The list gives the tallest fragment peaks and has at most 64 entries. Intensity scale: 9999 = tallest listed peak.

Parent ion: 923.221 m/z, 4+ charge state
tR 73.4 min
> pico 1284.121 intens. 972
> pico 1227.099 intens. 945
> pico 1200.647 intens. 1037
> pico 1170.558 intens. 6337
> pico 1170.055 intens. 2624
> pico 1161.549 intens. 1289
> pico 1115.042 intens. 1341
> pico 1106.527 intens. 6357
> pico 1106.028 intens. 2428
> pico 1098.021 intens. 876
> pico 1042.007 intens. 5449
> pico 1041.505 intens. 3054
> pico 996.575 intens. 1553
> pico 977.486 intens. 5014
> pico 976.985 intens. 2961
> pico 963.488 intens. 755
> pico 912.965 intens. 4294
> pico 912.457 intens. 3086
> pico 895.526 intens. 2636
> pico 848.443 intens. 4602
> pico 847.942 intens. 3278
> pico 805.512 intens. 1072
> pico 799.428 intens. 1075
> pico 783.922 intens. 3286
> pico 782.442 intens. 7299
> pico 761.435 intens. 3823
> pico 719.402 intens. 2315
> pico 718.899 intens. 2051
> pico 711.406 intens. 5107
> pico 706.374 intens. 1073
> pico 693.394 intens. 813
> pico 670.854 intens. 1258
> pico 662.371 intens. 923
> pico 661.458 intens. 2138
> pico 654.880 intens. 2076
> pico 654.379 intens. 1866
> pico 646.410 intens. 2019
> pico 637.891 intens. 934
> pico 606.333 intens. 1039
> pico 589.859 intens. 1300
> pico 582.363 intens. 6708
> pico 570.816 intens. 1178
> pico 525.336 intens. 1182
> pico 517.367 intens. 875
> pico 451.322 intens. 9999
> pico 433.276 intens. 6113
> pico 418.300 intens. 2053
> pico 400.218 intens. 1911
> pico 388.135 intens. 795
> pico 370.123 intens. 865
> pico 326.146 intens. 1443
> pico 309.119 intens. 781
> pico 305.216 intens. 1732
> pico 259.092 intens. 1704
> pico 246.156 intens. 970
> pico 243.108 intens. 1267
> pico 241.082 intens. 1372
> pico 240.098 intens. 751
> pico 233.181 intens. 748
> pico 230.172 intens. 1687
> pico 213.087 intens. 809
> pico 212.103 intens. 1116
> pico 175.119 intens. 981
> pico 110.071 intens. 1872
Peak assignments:
mz,ion
451.32,y1
782.44,y4
582.36,y2
1170.56,b14 2+ iso1
433.28,b1
1042.01,b12 2+ iso1
711.41,y3
977.49,b11 2+ iso1
848.44,b9 2+ iso1
912.97,b10 2+ iso1
847.94,b9 2+
912.46,b10 2+
1041.51,b12 2+
976.99,b11 2+
895.53,y5
1170.06,b14 2+
1106.03,b13 2+
719.40,b7 2+ iso1
654.88,b6 2+ iso1
718.90,b7 2+
654.38,b6 2+
305.22,intact tag
259.09,int(EE)
996.58,y6
241.08,int(EE-H2O)
589.86,b5 2+
1161.55,b14-NH3 2+
243.11,int(NQ)
525.34,b4 2+
370.12,int(EEE-H2O)
693.39,y3-H2O
388.14,int(EEE)
Match: [TMTpro]-QPSK[TMTpro]EEEEEEEEEQLNQTLAEMK[TMTpro] [99%]
Chemical formula: C137[13C]21H256N32[15N]6O59S | Share of listed intensity explained: 68% | Organism: Homo sapiens | Precursor neutral mass: 3688.855 Da | Order not fixed by the main ion series: P2-K4, L15-Q17

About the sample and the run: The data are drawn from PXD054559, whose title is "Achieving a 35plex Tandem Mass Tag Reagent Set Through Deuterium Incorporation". Sample source (organism): Homo sapiens. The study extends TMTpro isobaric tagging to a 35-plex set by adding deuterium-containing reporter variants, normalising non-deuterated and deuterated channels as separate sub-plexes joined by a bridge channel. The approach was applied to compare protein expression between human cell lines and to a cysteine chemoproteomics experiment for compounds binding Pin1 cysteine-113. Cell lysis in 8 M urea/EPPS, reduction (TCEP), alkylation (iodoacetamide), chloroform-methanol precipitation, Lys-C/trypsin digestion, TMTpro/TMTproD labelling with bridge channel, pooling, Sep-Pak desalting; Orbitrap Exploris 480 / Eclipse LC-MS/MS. Sample conditions: material: cells. The protein sample was treated with trypsin for digestion. Fragmentation technique: HCD.